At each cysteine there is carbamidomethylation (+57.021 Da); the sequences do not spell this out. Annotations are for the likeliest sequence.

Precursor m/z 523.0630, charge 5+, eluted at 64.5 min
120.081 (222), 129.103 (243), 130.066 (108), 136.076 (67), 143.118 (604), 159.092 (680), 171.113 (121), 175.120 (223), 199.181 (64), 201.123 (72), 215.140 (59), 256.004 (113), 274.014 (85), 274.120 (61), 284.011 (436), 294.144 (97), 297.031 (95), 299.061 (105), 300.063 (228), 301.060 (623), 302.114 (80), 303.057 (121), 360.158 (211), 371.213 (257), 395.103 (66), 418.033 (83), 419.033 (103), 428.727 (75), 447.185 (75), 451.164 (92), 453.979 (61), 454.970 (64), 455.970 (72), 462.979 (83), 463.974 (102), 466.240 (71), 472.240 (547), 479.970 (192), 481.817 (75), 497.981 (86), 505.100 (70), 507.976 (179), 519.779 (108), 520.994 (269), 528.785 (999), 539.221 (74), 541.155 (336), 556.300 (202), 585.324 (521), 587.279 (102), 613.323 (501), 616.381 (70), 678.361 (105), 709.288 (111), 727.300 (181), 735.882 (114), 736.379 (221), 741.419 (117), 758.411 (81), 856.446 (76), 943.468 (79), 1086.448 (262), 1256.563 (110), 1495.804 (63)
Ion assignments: y1 +R 175.12, y4 +PFH 556.30, y5 +G 613.32, y6 +K 741.42, y6²⁺ 371.21, y7 +D 856.45, y7²⁺ 428.73, y8 +S 943.47, y8²⁺ 472.24, y9²⁺ +L 528.79, y10²⁺ +L 585.32, y11²⁺ +W 678.36, y12²⁺ +D 735.88, b2 +AV 171.11, b12 1256.56, y9-H2O²⁺ 519.78, a2 143.12, internal-LS 201.12, internal-DW-CO 274.12, internal-DW 302.11, internal-PFD 360.16, immonium F 120.08, immonium W 159.09
Proposed peptide: AVSDQHATSPFDWLLSDKGPFHR (confident, 99%)
Calculated mass: 2610.2615 Da
Error: +6.5 ppm
Intensity explained: 52%
Bonds covered: 11 of 22
Taxon: Homo sapiens
Neutral mass: 2610.279 Da
Stretches of unproven order: A1-V2, S3-F11, P20-H22

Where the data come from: Taxon: Homo sapiens. Spectra were acquired by HCD fragmentation.